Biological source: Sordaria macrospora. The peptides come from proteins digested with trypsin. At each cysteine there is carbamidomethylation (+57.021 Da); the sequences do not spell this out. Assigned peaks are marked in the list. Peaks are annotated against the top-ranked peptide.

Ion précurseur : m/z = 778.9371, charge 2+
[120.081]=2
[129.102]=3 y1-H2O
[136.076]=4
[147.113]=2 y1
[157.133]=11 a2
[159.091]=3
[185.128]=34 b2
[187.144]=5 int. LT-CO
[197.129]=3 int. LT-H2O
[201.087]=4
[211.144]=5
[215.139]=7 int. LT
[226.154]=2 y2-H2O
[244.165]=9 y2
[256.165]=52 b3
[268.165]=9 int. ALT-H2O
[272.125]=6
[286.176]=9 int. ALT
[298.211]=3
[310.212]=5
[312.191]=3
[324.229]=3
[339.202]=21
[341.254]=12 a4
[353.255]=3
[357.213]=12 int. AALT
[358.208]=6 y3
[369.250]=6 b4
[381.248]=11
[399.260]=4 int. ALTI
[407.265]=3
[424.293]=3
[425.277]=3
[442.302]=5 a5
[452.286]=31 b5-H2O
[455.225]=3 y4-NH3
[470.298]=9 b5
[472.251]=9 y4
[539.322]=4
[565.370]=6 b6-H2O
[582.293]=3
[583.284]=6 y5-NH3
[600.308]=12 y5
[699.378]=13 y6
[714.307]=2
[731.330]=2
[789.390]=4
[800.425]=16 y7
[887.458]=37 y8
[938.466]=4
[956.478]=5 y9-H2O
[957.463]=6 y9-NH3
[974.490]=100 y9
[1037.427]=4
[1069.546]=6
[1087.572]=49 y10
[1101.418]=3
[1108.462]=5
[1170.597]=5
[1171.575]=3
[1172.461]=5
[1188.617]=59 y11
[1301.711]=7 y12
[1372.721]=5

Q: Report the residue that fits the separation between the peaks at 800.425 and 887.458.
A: Difference 87.033, in line with serine (S) (residue mass 87.032).

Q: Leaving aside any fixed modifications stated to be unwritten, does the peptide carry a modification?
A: No, there is none to report.

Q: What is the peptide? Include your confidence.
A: LAALTISSTVQNNPK
Probability: 99%

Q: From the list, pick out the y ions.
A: y1, y2, y3, y4, y5, y6, y7, y8, y9, y10, y11 and y12.